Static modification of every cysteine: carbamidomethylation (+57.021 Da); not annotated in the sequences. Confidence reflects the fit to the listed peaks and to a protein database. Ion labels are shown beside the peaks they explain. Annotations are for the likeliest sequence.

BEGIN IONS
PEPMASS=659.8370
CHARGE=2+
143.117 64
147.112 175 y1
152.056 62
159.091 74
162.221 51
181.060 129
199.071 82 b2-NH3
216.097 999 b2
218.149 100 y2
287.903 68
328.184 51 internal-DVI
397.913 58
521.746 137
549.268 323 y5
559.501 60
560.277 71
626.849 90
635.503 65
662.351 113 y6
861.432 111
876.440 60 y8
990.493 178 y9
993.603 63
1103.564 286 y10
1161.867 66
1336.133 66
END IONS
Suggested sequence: SQLNDVIAEMAK (very strong, 99%)
Mods: none | Theoretical neutral mass: 1317.6599 Da | Cleavages seen: 7 of 11 | From protein: Structural maintenance of chromosomes protein 3 (smc-3, B2FDA8) | Organism: Caenorhabditis elegans | Order taken from the database: S1-Q2, D5-V6, A8-M10

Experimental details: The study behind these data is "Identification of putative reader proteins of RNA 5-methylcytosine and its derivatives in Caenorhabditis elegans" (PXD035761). The sample under study is from Caenorhabditis elegans. Experimental condition: material: whole worm lysate, RNA bait pulldown; time: gravid adult; medium: NGM plates with E. coli HB101. Digestion of the proteins employed trypsin. Run on Q Exactive. Peaks come from MaxQuant's processed lists, in which most multiply charged fragments are given as 1+.